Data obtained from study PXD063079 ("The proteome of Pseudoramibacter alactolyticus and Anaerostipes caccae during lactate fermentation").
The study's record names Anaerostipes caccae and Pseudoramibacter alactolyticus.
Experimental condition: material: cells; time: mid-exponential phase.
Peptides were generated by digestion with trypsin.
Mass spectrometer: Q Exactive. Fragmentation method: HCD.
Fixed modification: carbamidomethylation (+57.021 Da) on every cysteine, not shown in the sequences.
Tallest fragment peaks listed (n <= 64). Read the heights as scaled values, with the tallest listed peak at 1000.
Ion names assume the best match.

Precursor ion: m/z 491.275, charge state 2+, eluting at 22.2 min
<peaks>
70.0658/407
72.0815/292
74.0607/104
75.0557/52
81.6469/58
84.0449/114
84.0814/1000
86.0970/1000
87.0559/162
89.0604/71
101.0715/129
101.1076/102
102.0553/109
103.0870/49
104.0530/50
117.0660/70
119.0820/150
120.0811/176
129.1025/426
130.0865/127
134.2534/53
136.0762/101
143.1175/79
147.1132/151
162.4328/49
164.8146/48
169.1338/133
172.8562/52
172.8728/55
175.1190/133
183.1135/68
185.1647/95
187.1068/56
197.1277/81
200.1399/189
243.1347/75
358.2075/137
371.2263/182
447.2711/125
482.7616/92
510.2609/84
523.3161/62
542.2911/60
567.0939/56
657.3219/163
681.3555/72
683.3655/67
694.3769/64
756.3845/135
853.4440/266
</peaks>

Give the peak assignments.
147.1132 -> y1, 510.2609 -> y4, 657.3219 -> y5, 756.3845 -> y6, 853.4440 -> y7, 129.1025 -> y1-H2O, 130.0865 -> y1-NH3, 542.2911 -> b5-NH3, 101.1076 -> a1, 482.7616 -> precursor-NH3++, 70.0658 -> imm P, 72.0815 -> imm V, 84.0449 -> imm E-H2O, 84.0814 -> imm K-NH3, 102.0553 -> imm E, 120.0811 -> imm F

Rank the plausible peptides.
{"KPVFSFEK": "99%"}

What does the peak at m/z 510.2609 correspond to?
The signal at m/z 510.2609 is annotated y4: the last 4 residues (SFEK), charge 1+.